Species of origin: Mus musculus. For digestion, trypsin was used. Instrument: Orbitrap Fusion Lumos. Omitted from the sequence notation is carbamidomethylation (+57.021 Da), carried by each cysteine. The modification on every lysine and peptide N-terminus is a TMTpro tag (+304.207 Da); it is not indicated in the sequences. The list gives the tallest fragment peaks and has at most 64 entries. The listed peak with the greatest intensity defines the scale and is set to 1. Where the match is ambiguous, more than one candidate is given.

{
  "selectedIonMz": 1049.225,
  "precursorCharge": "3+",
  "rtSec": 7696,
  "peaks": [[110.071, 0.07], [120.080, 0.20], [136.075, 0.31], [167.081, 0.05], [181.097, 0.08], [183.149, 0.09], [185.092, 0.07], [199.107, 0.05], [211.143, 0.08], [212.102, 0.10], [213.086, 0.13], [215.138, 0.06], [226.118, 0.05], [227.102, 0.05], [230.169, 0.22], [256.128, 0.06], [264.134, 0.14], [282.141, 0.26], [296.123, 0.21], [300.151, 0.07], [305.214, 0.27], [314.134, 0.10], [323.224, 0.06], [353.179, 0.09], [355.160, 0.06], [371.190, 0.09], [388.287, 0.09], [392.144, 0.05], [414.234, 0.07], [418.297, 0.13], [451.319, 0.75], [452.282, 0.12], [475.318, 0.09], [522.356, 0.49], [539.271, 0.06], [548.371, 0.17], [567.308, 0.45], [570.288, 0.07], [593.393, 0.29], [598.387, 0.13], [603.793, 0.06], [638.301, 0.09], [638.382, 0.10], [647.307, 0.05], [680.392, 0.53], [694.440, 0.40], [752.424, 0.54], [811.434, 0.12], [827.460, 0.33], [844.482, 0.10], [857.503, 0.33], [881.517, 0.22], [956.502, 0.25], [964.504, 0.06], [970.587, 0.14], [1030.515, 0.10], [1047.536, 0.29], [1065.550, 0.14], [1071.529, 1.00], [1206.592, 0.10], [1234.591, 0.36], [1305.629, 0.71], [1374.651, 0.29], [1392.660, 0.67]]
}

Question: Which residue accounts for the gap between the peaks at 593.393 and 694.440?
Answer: The separation is 101.047, consistent with threonine (T) at residue mass 101.048.

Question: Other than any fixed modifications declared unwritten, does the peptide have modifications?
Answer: Modifications to report: none.

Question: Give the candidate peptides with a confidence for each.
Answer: FDIFEDYASPTTAAQTLLYTAAK
Match confidence: 99%
Also possible: nothing close

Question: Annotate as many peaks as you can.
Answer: F immonium (120.080) | Y immonium (136.075) | int SP-H2O (167.081) | int PT-H2O (181.097) | int SP (185.092) | int PT (199.107) | int TL (215.138) | int ASP (256.128) | cleaved tag (305.214) | int PTTA (371.190) | int FED (392.144) | int AQTL (414.234) | y1 (451.319) | b1 (452.282) | y2 (522.356) | b2 (567.308) | int PTTAAQ (570.288) | y3 (593.393) | b3 (680.392) | y4 (694.440) | b4 (827.460) | y5 (857.503) | b5 (956.502) | y6 (970.587) | b6 (1071.529) | a7 (1206.592) | b7 (1234.591) | b8 (1305.629) | b9-H2O (1374.651) | b9 (1392.660)

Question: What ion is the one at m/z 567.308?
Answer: The ion b2 gives the peak at m/z 567.308; it corresponds to the first 2 residues (FD), charge 1+.